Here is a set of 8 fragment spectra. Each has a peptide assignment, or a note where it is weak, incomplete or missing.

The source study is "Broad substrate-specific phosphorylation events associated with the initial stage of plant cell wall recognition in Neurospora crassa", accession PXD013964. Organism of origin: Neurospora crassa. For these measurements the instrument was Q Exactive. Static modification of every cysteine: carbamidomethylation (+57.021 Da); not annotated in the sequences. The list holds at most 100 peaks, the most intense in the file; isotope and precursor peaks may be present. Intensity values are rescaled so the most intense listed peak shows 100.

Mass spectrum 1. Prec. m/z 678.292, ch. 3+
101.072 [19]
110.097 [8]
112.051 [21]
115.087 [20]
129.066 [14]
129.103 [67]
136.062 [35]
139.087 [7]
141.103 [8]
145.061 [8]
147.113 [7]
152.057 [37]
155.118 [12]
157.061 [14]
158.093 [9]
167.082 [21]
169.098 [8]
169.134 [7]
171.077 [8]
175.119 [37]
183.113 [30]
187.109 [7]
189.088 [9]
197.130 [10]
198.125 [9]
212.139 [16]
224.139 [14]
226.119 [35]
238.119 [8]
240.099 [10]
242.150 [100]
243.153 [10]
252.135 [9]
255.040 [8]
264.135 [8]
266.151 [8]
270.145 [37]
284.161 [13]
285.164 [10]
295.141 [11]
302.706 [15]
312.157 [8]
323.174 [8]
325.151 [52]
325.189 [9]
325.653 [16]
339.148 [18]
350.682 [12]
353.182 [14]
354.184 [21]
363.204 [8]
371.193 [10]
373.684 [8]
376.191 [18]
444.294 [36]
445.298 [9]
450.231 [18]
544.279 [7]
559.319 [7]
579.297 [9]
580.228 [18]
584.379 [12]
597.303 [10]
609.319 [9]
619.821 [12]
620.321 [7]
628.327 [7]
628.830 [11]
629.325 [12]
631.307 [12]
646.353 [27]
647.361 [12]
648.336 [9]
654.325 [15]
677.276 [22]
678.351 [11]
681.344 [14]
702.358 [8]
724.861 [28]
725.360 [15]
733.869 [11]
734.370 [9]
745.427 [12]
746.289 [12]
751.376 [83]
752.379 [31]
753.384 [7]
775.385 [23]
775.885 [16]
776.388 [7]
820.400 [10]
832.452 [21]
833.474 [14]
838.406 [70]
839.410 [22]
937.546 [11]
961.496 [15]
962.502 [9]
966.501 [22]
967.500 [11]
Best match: SS(ph)LTS(ph)GSSSIKSPGFSTSR
ID confidence: 25%
Other candidates: SS(ph)LTSGS(ph)SSIKSPGFSTSR (confidence 20%); S(ph)SLTS(ph)GSSSIKSPGFSTSR (confidence 15%); SS(ph)LTSGSS(ph)SIKSPGFSTSR (confidence 10%); something unlisted (confidence 30%)
The site of the modification is ambiguous.
Precursor neutral mass: 2031.854 Da
Fragment annotation (top candidate):
b2-H3PO4	157.061
y1-NH3	158.093
y1	175.119
b2	255.040
b3-H3PO4	270.145
y3	363.204
b4-H3PO4	371.193
y7^2	376.191
y4	450.231
y5-H2O	579.297
y5	597.303
y6	654.325
y15-H3PO4^2	733.869
y15-H3PO4^2 13C	734.370
y7	751.376
y7 13C	752.379
y7 13C2	753.384
y8-H2O	820.400
y8	838.406
y8 13C	839.410
y9	966.501
y9 13C	967.500

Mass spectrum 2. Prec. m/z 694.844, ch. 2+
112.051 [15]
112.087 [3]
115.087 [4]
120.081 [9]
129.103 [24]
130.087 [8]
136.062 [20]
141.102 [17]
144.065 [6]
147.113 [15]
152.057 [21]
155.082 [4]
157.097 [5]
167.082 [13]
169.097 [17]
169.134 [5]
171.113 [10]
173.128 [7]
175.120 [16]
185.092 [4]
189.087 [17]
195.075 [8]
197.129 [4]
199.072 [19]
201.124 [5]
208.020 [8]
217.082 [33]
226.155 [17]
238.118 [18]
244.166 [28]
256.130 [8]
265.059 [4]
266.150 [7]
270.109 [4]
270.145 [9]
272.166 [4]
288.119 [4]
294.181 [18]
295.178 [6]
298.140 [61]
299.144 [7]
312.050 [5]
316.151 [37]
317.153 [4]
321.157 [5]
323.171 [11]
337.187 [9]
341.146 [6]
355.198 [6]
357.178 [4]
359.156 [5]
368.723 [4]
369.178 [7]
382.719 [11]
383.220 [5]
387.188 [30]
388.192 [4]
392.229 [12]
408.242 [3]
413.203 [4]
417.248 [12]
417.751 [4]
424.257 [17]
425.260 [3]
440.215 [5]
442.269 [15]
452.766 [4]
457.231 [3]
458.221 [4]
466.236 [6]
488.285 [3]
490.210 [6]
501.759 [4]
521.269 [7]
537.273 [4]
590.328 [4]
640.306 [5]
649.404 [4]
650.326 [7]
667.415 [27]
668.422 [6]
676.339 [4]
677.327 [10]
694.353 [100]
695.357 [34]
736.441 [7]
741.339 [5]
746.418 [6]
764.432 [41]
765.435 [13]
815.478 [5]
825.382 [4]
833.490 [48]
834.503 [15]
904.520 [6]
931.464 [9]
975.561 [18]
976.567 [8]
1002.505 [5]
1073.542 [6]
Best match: DTVAAPS(ph)PKPTPK
ID confidence: 99%
Chemical formula: C58H98N15O22P
Cleavages seen: 8 of 12
Precursor neutral mass: 1387.673 Da
Fragment annotation:
y1-H2O	129.103
y1-NH3	130.087
int(AP-CO)	141.102
y1	147.113
int(AP)	169.097
int(VA)	171.113
int(TV-CO)	173.128
a2	189.087
b2-H2O	199.072
int(TV)	201.124
b2	217.082
y2-H2O	226.155
y2	244.166
int(PS(ph))	265.059
int(TVA)	272.166
b3-H2O	298.140
b3-H2O 13C	299.144
b3	316.151
b3 13C	317.153
y7-H3PO4^2	368.723
b4-H2O	369.178
b4	387.188
b4 13C	388.192
y8-H3PO4^2	417.248
y8-H3PO4^2 13C	417.751
y4-H2O	424.257
y4-H2O 13C	425.260
b5-H2O	440.215
y4	442.269
y9-H3PO4^2	452.766
y8-H2O^2	457.231
b5	458.221
y8^2	466.236
y10-H3PO4^2	488.285
int(PS(ph)PK)	490.210
y9^2	501.759
y10^2	537.273
y6-H2O	649.404
y6	667.415
y6 13C	668.422
y7-H3PO4	736.441
y8-H3PO4	833.490
y8-H3PO4 13C	834.503
y9-H3PO4	904.520
y8	931.464
y10-H3PO4	975.561
y10-H3PO4 13C	976.567
y9	1002.505
y10	1073.542

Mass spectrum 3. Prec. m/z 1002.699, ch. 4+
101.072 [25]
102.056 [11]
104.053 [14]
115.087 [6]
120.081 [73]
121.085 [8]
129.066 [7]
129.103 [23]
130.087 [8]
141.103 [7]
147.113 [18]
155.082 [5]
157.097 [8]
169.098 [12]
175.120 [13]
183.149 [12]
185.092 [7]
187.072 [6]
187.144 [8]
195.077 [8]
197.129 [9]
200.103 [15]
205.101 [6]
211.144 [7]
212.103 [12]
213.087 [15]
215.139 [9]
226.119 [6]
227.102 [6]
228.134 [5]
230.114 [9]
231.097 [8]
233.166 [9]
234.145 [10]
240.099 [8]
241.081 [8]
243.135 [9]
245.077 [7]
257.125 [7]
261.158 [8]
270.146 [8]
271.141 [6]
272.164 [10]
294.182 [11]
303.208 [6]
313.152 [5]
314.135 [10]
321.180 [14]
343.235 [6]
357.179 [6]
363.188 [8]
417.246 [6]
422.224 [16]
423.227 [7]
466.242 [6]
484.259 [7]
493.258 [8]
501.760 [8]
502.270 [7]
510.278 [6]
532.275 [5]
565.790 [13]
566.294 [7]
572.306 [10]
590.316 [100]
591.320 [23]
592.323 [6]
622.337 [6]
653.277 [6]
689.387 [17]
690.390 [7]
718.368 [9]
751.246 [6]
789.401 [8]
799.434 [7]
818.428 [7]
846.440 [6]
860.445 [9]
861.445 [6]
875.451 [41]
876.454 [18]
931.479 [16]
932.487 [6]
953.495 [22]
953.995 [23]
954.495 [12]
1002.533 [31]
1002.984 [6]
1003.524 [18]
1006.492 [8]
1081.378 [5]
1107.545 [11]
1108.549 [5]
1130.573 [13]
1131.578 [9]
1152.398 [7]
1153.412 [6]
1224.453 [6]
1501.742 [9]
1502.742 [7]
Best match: unidentified
Precursor neutral mass: 4006.767 Da

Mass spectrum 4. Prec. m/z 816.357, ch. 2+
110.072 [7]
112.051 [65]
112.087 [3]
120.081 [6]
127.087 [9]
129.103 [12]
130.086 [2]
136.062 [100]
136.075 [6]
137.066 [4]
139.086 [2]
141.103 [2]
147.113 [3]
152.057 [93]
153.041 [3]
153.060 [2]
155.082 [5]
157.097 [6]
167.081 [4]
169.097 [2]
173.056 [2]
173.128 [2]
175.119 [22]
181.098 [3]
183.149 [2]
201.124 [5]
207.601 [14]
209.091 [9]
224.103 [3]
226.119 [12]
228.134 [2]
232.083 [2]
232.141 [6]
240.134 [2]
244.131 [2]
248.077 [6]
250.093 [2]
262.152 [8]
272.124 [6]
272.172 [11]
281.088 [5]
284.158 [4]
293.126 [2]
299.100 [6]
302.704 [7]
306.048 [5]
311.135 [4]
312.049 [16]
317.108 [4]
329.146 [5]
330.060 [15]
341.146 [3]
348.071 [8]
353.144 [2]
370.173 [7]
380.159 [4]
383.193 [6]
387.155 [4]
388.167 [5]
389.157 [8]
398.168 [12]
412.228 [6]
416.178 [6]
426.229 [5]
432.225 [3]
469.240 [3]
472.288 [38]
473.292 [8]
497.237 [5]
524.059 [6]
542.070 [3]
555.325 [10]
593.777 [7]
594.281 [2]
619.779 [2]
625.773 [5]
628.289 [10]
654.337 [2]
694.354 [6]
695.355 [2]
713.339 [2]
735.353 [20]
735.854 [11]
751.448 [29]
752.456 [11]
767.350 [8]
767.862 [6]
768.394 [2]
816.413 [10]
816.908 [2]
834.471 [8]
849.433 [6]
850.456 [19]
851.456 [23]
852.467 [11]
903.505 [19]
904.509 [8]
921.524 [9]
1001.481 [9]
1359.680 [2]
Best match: VGDGSVST(ph)PVT(ph)PISR
ID confidence: 55%
Other candidates: VGDGSVS(ph)TPVT(ph)PISR (confidence 40%)
The site of the modification is ambiguous.
Precursor neutral mass: 1630.699 Da
Fragment annotation (top candidate):
imm(R-NH3)	112.087
a2	129.103
b2-H2O	139.086
b2	157.097
y1	175.119
a3	244.131
y2	262.152
b3	272.124
b4-H2O	311.135
int(GDGS)	317.108
b4	329.146
b5-H2O	398.168
b5	416.178
y4	472.288
y4 13C	473.292
b6-H2O	497.237
y5-H3PO4	555.325
y7-H3PO4	751.448
y7-H3PO4 13C	752.456

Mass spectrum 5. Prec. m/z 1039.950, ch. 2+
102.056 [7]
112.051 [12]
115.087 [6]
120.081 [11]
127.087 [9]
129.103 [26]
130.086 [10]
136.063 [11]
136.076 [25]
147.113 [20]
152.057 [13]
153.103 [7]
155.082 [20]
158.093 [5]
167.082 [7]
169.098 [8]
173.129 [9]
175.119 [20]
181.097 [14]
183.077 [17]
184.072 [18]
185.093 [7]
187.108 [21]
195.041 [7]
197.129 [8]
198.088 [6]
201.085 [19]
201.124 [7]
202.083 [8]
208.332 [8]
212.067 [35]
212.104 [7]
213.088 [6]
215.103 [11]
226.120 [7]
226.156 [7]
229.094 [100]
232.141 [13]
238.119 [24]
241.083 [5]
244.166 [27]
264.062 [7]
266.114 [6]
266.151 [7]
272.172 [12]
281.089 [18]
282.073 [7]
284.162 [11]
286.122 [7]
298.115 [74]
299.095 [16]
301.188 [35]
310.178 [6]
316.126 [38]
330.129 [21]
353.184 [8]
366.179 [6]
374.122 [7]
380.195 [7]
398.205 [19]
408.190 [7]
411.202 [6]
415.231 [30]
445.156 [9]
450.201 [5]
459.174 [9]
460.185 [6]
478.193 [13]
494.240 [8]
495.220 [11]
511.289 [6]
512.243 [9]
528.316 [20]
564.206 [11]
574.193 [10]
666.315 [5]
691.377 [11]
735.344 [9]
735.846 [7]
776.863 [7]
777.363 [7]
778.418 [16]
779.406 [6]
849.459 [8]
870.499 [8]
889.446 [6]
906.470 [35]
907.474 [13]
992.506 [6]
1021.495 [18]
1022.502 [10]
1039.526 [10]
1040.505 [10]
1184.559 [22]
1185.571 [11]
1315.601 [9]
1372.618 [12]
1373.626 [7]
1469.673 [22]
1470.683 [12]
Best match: NNSIT(ph)PGMYDGASYLNGPK
ID confidence: 99%
Chemical formula: C86H132N23O33PS
Cleavages seen: 15 of 18
Precursor neutral mass: 2077.885 Da
Fragment annotation:
int(PG-CO)	127.087
y1-H2O	129.103
y1-NH3	130.086
imm(Y)	136.076
y1	147.113
int(PG)	155.082
int(SI-CO)	173.129
int(NS-H2O)	184.072
int(SI)	201.124
int(NS)	202.083
b2-NH3	212.067
y2-H2O	226.156
b2	229.094
y2	244.166
y3-NH3	284.162
int(PGM)	286.122
b3-H2O	298.115
b3-NH3	299.095
y3	301.188
b3	316.126
y4-NH3	398.205
b4-H2O	411.202
y4	415.231
y5-NH3	511.289
b5-H3PO4	512.243
y5	528.316
int(PGMYD)	564.206
b7-H3PO4	666.315
y6	691.377
y14^2	735.344
y14^2 13C	735.846
y15-H3PO4^2	776.863
y15-H3PO4^2 13C	777.363
y7	778.418
y9-NH3	889.446
y9	906.470
y9 13C	907.474
y10	1021.495
y10 13C	1022.502
y11	1184.559
y11 13C	1185.571
y12	1315.601
y13	1372.618
y13 13C	1373.626
y14	1469.673
y14 13C	1470.683

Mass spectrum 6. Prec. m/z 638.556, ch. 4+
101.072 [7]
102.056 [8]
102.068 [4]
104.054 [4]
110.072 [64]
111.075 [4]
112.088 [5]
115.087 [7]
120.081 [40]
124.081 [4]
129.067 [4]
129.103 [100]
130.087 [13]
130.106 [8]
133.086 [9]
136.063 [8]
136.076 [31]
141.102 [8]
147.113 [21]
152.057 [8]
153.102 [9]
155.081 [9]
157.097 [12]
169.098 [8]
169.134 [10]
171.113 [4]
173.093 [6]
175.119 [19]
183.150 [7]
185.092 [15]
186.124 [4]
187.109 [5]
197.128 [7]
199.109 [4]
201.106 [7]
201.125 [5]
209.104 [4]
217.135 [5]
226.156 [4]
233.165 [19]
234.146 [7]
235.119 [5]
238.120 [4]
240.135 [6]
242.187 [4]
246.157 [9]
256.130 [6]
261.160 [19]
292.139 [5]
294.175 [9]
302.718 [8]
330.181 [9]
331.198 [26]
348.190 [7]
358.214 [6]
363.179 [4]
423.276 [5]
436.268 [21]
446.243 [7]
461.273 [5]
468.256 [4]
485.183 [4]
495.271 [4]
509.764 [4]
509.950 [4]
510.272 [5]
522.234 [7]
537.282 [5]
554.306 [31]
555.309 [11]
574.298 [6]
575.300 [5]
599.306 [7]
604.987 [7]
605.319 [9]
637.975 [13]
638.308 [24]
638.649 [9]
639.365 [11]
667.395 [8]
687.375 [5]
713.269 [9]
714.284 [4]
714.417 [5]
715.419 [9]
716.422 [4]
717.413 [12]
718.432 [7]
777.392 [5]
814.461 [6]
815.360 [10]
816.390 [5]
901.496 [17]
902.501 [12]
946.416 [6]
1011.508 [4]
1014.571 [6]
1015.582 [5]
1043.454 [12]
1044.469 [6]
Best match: no confident match
Precursor neutral mass: 2550.195 Da

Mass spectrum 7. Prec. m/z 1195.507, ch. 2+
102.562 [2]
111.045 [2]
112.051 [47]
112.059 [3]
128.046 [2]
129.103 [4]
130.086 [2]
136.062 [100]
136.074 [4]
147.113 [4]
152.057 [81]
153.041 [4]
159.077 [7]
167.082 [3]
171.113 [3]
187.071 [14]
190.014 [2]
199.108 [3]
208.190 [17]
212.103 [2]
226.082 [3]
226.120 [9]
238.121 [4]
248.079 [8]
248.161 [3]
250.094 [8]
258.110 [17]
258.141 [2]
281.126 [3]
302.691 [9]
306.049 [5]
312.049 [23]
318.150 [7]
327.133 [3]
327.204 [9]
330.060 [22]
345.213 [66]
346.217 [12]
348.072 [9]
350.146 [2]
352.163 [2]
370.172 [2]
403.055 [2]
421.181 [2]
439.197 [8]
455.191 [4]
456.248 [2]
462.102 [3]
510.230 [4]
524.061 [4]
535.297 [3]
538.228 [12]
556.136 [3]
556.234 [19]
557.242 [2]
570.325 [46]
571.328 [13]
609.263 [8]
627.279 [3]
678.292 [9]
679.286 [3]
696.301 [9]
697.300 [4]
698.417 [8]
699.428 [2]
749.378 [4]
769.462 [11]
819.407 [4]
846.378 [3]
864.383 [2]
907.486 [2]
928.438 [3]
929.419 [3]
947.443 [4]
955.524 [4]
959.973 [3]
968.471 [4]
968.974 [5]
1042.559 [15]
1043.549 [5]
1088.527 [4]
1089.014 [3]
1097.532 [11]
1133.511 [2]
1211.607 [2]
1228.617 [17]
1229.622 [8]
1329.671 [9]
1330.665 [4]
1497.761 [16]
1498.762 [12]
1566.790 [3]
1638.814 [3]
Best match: unidentified
Precursor neutral mass: 2388.999 Da

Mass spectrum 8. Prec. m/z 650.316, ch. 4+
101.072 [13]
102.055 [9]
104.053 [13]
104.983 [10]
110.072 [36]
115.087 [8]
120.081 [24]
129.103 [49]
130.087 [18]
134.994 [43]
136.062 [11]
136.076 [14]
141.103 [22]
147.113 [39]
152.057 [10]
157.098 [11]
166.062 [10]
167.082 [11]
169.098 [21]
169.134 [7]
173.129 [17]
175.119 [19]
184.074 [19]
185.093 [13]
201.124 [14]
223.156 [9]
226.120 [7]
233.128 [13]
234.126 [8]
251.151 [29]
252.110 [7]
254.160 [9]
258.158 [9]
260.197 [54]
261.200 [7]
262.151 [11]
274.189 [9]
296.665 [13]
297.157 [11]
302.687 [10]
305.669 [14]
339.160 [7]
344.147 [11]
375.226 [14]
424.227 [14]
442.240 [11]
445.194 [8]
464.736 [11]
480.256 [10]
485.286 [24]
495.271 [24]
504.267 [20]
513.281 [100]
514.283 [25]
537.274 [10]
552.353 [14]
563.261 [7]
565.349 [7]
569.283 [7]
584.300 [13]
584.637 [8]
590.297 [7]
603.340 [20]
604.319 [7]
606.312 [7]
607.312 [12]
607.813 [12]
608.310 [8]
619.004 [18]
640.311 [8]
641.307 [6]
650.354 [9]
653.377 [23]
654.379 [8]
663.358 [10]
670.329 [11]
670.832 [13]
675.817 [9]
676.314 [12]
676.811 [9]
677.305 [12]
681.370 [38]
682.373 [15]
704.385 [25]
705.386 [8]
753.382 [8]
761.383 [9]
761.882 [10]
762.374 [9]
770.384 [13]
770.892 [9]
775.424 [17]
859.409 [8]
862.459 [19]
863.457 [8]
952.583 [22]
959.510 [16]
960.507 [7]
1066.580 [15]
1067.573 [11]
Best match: none found
Precursor neutral mass: 2597.235 Da